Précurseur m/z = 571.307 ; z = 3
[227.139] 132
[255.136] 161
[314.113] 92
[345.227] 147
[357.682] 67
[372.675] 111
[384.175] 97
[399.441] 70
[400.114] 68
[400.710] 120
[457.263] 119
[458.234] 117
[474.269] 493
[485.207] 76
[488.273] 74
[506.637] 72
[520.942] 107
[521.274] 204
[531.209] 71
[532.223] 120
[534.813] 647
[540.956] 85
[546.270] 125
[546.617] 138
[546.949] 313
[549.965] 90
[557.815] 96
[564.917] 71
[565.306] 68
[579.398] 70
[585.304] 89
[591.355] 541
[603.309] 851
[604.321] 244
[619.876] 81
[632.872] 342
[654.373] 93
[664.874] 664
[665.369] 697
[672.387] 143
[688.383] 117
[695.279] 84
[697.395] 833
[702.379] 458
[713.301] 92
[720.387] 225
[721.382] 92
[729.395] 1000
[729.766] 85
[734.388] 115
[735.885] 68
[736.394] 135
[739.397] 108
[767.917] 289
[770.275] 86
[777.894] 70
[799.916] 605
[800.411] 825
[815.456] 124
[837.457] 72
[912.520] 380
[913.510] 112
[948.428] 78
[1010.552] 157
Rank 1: [+27.9949]-LEEMLRPLVEEGLR
Conf.: 35%
Observed mass: 1710.899 Da
Ions assigned: {"y3": 345.227, "y4": 474.269, "y5": 603.309, "y6": 702.379, "y7": 815.456, "y8": 912.520, "y9 2+": 534.813, "y10 2+": 591.355, "y12 2+": 721.382, "b4": 531.209, "b6": 800.411, "b6 2+": 400.710, "b8": 1010.552, "y5-H2O": 585.304, "precursor-H2O 3+": 565.306}

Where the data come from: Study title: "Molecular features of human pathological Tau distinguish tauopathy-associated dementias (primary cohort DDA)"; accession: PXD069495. Biological source: Homo sapiens. Sample conditions: material: cerebral cortex; clinical group: chronic traumatic encephalopathy; extract: sarkosyl-insoluble fraction. The protein sample was treated with trypsin for digestion. Data were collected on timsTOF Pro.